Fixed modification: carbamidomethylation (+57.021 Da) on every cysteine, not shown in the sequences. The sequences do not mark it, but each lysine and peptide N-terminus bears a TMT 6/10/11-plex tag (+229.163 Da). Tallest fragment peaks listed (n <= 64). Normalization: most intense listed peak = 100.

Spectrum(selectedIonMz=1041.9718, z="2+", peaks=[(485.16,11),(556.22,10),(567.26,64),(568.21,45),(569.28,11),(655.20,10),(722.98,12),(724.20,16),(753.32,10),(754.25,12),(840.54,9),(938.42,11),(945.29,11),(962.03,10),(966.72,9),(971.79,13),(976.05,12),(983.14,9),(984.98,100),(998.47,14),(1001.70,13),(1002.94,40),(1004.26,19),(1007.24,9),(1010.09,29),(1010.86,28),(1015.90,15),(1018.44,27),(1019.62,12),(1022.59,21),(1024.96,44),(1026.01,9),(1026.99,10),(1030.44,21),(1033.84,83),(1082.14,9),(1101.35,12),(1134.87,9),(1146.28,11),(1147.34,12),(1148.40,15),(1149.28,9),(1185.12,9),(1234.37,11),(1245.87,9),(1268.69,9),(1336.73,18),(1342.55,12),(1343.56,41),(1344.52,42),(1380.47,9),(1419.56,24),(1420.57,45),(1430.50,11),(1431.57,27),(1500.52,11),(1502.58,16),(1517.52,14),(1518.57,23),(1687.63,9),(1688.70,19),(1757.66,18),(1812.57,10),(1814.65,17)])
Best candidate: S[Phospho]WASPVYTEADGTFSR
Confidence: fairly confident
Alternatives: SWAS[Phospho]PVYTEADGTFSR [doubtful]
Modifications: phosphorylation on S1 | Theoretical neutral mass: 2081.9298 Da | Measured neutral mass: 2081.929 Da
Fragment assignments (top candidate): {"b2-H3PO4": 485.16, "b3-H3PO4": 556.22, "y5": 567.26, "y7": 753.32, "prec-NH3++": 1033.84, "y10": 1146.28, "y12": 1342.55, "y14": 1500.52}

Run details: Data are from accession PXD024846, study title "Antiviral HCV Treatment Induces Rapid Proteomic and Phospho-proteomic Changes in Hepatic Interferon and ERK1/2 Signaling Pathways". Source organism: Homo sapiens. Experimental condition: material: liver biopsy; clinical group: chronic hepatitis C virus infection; treatment: before and after direct-acting antiviral therapy mixed in TMT plex. Instrument | Orbitrap Fusion. Fragment tolerance: 0.5 m/z.